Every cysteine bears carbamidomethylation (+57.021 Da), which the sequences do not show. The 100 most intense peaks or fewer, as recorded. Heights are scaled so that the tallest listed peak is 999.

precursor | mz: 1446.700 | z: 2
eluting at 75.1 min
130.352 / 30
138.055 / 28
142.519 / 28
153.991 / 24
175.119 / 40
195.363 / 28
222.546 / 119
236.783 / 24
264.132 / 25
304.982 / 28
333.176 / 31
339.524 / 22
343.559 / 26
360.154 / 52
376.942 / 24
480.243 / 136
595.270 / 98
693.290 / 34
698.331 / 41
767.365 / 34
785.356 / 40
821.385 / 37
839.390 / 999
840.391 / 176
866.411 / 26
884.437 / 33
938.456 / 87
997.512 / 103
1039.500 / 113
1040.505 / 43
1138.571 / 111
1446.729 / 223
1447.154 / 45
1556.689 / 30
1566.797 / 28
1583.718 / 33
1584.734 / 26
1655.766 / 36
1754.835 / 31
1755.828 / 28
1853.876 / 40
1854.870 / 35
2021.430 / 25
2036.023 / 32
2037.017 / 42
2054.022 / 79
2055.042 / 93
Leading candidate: MKETAHSVLGSDANDVVVTVPFDFGEK
Estimated confidence: confident, 99%
Modified residues: none; Theoretical neutral mass: 2891.4011 Da; Cleavages seen: 13 of 26; Organism: Mus musculus; Measured neutral mass: 2891.385 Da
Peak identities: y(3) at 333.18, int PFD at 360.15, y(4) at 480.24, y(5) at 595.27, int PFDFGE at 693.29, b(6) at 698.33, b(7) at 785.36, y(7)-H2O at 821.39, y(7) at 839.39, y(7) isotope at 840.39, b(8)-H2O at 866.41, b(8) at 884.44, y(8) at 938.46, b(9) at 997.51, y(9) at 1039.50, y(9) isotope at 1040.51, y(10) at 1138.57, b(15) at 1556.69, b(16) at 1655.77, b(17) at 1754.84, b(17) isotope at 1755.83, b(18) at 1853.88, b(18) isotope at 1854.87, b(20)-H2O at 2036.02, b(20)-H2O isotope at 2037.02, b(20) at 2054.02, b(20) isotope at 2055.04

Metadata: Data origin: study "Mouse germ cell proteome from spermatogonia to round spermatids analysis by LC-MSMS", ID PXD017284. Biological source: Mus musculus. For digestion, trypsin was used. Measured on Q Exactive HF (HCD).